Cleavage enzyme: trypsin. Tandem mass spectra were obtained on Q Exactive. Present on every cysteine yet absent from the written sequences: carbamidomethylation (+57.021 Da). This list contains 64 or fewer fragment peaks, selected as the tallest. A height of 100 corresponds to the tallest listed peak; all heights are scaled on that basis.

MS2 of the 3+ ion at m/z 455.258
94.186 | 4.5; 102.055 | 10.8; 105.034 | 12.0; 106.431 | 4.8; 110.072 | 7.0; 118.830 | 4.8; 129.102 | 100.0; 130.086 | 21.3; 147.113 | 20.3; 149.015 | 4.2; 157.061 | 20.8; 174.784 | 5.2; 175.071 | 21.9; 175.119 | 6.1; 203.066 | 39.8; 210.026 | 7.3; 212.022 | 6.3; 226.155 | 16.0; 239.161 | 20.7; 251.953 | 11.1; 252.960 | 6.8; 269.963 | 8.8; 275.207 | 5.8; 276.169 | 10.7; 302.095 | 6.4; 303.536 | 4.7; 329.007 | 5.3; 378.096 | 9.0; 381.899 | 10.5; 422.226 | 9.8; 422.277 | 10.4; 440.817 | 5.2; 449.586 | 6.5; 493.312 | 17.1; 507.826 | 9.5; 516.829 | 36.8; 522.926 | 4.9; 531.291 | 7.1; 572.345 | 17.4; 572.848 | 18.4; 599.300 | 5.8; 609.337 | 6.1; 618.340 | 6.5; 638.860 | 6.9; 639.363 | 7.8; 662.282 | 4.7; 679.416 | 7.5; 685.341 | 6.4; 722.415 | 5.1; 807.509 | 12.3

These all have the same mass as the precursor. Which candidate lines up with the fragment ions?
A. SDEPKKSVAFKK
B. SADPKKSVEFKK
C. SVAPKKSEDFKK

SDEPKKSVAFKK, candidate A. The b and y ions that match come to 11 for A, 5 for B and 5 for C.

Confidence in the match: near certain, 99%
Fragment matches:
imm. E: 102.055
y1-H2O: 129.102
y1-NH3: 130.086
y1: 147.113
a2: 175.071
b2: 203.066
int(PK): 226.155
y2: 275.207
int(FK): 276.169
y3: 422.277
precursor-NH3 3+: 449.586
y4: 493.312
y9-H2O 2+: 507.826
y9 2+: 516.829
y10-H2O 2+: 572.345
y10-NH3 2+: 572.848
b11 2+: 609.337
y11 2+: 638.860
y11 2+ isotope: 639.363
y6: 679.416
b6: 685.341
y7: 807.509